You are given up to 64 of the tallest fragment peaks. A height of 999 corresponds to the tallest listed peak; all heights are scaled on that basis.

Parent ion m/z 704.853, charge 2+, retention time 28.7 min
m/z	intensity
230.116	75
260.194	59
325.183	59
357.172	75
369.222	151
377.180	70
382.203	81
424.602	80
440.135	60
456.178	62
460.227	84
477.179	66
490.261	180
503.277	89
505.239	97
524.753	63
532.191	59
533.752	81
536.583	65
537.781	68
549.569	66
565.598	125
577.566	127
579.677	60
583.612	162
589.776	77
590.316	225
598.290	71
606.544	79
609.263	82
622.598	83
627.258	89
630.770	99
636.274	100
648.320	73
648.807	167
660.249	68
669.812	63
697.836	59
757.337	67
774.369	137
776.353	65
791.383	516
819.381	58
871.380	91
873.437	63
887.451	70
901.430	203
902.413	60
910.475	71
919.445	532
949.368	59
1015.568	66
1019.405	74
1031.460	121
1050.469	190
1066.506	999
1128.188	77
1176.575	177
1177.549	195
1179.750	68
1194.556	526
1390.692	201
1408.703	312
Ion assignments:
- y2 +LK, 260.194
- y5 +GAD, 503.277
- y6 +S, 590.316
- y8 +SN, 791.383
- y9 +Q, 919.445
- y9(2+), 460.227
- y10 +F, 1066.506
- y10(2+), 533.752
- y11 +Q, 1194.556
- y12(2+) +T, 648.320
- b4, 490.261
- b7 +QSN, 819.381
- y8-NH3, 774.369
- y9-H2O, 901.430
- y9-NH3, 902.413
- y10-H2O(2+), 524.753
- y11-H2O, 1176.575
- y11-NH3, 1177.549
- b3-H2O, 325.183
- int GADL, 357.172
- int TQF, 377.180
- int TQFQ, 505.239
First choice: ITQFQSNSGADLK
Match confidence: 99%
Chemical formula: C60H97N17O22
Monoisotopic mass: 1407.6994 Da
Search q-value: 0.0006

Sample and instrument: enzyme=trypsin. The instrument in this experiment was timsTOF Pro.